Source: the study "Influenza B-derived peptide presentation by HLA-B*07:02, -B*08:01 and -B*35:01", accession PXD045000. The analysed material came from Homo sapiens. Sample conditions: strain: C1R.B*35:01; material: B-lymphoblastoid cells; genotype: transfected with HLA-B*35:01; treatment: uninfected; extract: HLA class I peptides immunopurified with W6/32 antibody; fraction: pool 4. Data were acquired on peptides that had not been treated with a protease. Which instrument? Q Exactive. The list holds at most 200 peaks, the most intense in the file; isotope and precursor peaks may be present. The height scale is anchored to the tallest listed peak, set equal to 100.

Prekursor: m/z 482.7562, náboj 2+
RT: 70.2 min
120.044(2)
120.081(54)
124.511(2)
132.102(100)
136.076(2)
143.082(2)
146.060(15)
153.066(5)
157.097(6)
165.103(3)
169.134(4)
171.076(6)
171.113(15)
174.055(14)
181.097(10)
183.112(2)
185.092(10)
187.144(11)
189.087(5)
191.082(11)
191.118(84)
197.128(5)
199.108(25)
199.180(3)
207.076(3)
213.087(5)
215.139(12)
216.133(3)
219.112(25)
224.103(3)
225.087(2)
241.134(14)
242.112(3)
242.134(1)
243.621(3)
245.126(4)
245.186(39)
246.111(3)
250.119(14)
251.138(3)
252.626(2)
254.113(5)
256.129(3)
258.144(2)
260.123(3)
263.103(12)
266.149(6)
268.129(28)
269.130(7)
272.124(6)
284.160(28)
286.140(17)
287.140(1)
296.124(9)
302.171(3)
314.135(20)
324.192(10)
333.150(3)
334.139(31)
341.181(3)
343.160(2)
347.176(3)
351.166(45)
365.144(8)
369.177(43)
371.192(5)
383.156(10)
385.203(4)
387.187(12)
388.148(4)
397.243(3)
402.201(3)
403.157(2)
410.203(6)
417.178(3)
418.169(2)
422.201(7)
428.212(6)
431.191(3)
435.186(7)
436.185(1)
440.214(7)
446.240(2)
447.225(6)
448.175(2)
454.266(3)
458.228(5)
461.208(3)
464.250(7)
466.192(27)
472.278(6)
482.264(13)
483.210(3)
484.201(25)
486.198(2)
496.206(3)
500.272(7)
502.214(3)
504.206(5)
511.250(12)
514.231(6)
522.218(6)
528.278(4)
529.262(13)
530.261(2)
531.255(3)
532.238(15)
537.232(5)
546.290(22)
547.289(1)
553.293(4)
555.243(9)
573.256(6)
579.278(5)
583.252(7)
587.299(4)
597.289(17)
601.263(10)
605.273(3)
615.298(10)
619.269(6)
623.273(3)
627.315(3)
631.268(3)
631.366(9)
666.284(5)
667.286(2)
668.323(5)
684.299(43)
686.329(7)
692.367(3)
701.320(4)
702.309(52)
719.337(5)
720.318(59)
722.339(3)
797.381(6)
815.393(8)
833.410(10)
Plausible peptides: {"AFDPTSTLL": 0.99}
Chemical formula: C44H69N9O15; Calculated monoisotopic mass: 963.4913 Da; Precursor error: +6.8 ppm; Intensity explained: 45%; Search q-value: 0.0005; Protein match: Transducin beta-like protein 3 (TBL3, Q12788); Location: 116-124; Protein's organism: Homo sapiens; Residues whose order the peaks leave open: A1-F2
Matched peaks: 132.102 (y1) | 191.118 (a2) | 720.318 (b7) | 120.081 (immonium F) | 702.309 (b7-H2O) | 245.186 (y2) | 334.139 (b3) | 284.160 (internal-STL-H2O) | 268.129 (internal-PTS-H2O) | 219.112 (b2) | 314.135 (internal-DPT) | 286.140 (internal-PTS) | 532.238 (b5) | 387.187 (internal-PTST) | 833.410 (b8) | 601.263 (b6-H2O) | 296.124 (internal-DPT-H2O) | 631.366 (y6) | 815.393 (b8-H2O) | 500.272 (internal-PTSTL) | 269.130 (internal-PTS-H2O iso1) | 619.269 (b6) | 514.231 (b5-H2O) | 431.191 (b4) | 302.171 (internal-STL) | 287.140 (internal-PTS iso1)